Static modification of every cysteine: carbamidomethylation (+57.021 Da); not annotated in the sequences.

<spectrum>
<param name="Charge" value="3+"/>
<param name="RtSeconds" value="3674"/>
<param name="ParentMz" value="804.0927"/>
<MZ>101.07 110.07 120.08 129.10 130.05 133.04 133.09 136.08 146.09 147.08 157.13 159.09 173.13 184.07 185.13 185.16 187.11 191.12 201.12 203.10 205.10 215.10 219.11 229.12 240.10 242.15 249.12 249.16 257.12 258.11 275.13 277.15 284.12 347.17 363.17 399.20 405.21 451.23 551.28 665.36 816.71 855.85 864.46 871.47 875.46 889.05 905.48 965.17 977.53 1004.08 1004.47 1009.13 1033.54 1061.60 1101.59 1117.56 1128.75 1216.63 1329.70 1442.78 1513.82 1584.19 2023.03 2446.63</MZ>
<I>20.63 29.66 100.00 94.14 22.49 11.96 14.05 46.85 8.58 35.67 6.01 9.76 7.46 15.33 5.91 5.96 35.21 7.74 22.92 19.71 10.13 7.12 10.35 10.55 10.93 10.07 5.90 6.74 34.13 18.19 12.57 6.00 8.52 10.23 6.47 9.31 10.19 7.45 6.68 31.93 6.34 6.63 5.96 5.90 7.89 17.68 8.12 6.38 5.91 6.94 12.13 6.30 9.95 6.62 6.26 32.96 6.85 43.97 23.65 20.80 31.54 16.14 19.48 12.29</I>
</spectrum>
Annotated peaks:
147.08: y1 +Q
275.13: y2 +Q
551.28: y4 +YL
229.12: b2 +DL
1004.47: b9
1117.56: b10 +L
1216.63: b11 +V
1329.70: b12 +L
665.36: b12^2
1442.78: b13 +I
1513.82: b14 +A
2023.03: b18
130.05: y1-NH3
257.12: y2-H2O
258.11: y2-NH3
201.12: a2
157.13: internal AL-CO
185.13: internal AL
191.12: internal AF-CO
219.11: internal AF
242.15: internal LQ
249.16: internal YL-CO
277.15: internal YL
347.17: internal FAQ
363.17: internal AQY
405.21: internal QYL
101.07: Q immonium
120.08: F immonium
136.08: Y immonium
Likeliest peptide: DLGEENFKALVLIAFAQYLQQ - 99%
Modifications: none
Molecular formula: C112H172N26O33
Monoisotopic mass: 2409.2580 Da
Precursor error: -0.7 ppm
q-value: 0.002
Protein: Albumin (ALB, P02768)
Protein positions: 37-57
Taxon: Homo sapiens
Measured neutral mass: 2409.256 Da
Order not shown by the fragments: D1-L2, G3-A9, F15-Q17

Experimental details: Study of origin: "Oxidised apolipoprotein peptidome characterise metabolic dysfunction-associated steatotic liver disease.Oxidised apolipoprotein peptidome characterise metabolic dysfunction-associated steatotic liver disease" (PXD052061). The sample was taken from Homo sapiens. Sample conditions: material: serum. These peptides were analyzed without prior protease digestion. Spectra from Q Exactive.